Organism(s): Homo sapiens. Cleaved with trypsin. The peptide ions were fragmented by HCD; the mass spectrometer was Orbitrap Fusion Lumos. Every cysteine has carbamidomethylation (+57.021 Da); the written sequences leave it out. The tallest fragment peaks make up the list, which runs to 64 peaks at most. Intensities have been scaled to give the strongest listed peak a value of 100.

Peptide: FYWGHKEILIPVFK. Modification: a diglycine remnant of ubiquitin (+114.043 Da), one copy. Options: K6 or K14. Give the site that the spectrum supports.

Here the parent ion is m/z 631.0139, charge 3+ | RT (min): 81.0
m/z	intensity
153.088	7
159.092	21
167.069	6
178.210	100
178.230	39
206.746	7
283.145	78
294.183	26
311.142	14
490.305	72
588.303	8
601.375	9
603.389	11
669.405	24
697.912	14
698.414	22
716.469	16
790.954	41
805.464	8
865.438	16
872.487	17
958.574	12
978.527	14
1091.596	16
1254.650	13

The residue carrying it is K6: FYWGHK[GG]EILIPVFK. With the modification on K6 there is a fit to y2 at 294.183, y4 at 490.305 and y6 at 716.469; with it on K14 there is not.

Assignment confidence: 99%
Peaks accounted for: 159.092 = immonium W, 283.145 = a2, 294.183 = y2, 311.142 = b2, 490.305 = y4, 603.389 = y5, 669.405 = y10^2+, 697.912 = y11^2+, 698.414 = y11^2+ isotope, 716.469 = y6, 790.954 = y12^2+, 872.487 = y13^2+